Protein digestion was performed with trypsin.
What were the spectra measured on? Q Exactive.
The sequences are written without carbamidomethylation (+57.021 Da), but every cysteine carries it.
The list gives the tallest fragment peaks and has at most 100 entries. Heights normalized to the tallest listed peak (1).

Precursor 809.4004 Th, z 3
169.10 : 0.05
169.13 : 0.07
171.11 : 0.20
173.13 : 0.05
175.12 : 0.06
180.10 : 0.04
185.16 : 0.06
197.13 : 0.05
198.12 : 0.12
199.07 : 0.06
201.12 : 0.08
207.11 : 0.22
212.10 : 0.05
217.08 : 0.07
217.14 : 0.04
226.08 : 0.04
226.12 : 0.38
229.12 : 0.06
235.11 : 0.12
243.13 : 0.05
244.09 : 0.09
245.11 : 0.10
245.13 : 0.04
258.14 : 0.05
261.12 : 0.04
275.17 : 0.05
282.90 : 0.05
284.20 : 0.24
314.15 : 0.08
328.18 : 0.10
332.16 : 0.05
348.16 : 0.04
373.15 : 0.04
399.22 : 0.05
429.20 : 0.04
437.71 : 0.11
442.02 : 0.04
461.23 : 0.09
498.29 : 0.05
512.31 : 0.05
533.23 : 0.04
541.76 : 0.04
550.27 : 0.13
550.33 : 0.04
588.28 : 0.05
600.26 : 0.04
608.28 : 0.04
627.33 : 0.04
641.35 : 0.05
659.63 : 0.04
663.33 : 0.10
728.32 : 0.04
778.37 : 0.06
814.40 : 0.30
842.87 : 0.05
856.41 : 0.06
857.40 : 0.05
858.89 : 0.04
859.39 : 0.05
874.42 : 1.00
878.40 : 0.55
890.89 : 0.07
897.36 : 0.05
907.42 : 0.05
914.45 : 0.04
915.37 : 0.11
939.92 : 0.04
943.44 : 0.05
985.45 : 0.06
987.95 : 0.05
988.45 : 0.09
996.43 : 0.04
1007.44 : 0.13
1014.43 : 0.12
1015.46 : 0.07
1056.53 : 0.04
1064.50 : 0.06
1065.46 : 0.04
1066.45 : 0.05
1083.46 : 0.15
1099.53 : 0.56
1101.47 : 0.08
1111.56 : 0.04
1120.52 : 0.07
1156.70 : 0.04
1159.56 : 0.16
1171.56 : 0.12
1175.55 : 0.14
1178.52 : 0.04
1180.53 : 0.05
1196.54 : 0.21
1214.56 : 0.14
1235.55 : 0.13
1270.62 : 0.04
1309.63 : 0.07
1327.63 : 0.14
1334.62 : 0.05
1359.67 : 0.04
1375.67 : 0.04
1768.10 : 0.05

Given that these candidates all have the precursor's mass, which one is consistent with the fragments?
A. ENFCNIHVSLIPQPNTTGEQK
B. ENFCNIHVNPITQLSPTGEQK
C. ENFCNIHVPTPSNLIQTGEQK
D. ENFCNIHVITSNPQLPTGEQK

Option A.

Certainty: near certain, 99%
Annotation: 226.08: b2-H2O, 244.09: b2, 258.14: y2-NH3, 275.17: y2, 373.15: b3-H2O, 429.20: y8-NH3(2+), 437.71: y8(2+), 461.23: y4, 541.76: y10-NH3(2+), 550.27: y10(2+), 600.26: internal PNTTGE, 663.33: y6, 856.41: y8-H2O, 857.40: y8-NH3, 874.42: y8, 897.36: b7-H2O, 915.37: b7, 985.45: y9-NH3, 996.43: b8-H2O, 1014.43: b8, 1083.46: b9-H2O, 1099.53: y10, 1101.47: b9, 1196.54: b10-H2O, 1214.56: b10, 1309.63: b11-H2O, 1327.63: b11